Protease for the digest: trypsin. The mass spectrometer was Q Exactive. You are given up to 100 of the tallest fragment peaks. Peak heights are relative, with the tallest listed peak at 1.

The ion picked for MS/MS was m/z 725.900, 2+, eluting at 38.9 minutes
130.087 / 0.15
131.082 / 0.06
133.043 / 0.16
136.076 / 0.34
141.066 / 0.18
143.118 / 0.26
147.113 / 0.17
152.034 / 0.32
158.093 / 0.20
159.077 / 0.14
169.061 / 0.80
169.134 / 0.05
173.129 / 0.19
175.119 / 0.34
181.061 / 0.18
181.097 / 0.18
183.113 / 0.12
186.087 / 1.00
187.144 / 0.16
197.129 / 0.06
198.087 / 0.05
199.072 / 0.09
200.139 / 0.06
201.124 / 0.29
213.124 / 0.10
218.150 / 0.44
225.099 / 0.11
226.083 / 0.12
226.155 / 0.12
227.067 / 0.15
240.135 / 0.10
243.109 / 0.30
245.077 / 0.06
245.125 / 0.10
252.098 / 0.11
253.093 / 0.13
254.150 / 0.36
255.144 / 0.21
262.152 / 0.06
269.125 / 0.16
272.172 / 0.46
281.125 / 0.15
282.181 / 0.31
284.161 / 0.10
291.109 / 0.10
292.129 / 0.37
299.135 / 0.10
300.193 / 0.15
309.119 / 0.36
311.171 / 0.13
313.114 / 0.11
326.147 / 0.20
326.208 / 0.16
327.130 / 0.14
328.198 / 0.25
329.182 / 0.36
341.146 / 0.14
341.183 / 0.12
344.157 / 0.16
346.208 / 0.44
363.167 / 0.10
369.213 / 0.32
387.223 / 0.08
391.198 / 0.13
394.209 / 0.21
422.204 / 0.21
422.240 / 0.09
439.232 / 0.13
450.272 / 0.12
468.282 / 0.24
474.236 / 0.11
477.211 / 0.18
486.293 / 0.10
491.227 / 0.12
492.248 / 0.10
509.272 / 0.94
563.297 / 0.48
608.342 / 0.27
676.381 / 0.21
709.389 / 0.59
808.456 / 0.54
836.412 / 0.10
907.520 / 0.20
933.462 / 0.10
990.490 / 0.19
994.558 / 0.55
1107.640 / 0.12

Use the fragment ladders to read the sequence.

Precursor at m/z 725.900 and 2+, hence neutral mass 1449.785 Da.

Here is the y series, read from the C-terminus and starting from water plus a proton (19.018):
y1 147.113: +128.095 = K
y2 218.150: +71.037 = A
y3 346.208: +128.058 = Q
y4 509.272: +163.064 = Y
y5 608.342: +99.070 = V
y6 709.389: +101.047 = T
y7 808.456: +99.067 = V
y8 907.520: +99.064 = V
y9 994.558: +87.038 = S
y10 1107.640: +113.082 = L/I
Delta (MH+ - last y): 343.15 = a gap of unknown composition

From the N-terminus, the b series, with one proton (1.007) as its origin:
b2 186.087: +185.080 = tentatively A + N, or G + Q, order unknown
b3 243.109: +57.022 = G
b4 344.157: +101.048 = T

These steps get as far as [185.080 Da]GTLSVVTVYQAK, leaving the gaps open. I and L are not distinguished.

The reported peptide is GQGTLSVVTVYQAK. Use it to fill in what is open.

185.080: GQ, 185.080 by calculation
Calculated mass 1449.783 Da; observed 1449.785 Da.

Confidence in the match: 99%
Peak identities: 147.11 y1, 218.15 y2, 346.21 y3, 509.27 y4, 608.34 y5, 709.39 y6, 808.46 y7, 907.52 y8, 994.56 y9, 1107.64 y10, 186.09 b2, 243.11 b3, 344.16 b4, 130.09 y1-NH3, 200.14 y2-H2O, 201.12 y2-NH3, 328.20 y3-H2O, 329.18 y3-NH3, 492.25 y4-NH3, 169.06 b2-NH3, 225.10 b3-H2O, 226.08 b3-NH3, 326.15 b4-H2O, 327.13 b4-NH3, 439.23 b5-H2O, 158.09 a2, 131.08 GT-CO internal, 141.07 GT-H2O internal, 159.08 GT internal, 282.18 LSV-H2O internal, 292.13 YQ internal, 300.19 LSV internal, 363.17 YQA internal, 387.22 SVVT internal, 391.20 VYQ internal, 136.08 imm(Y)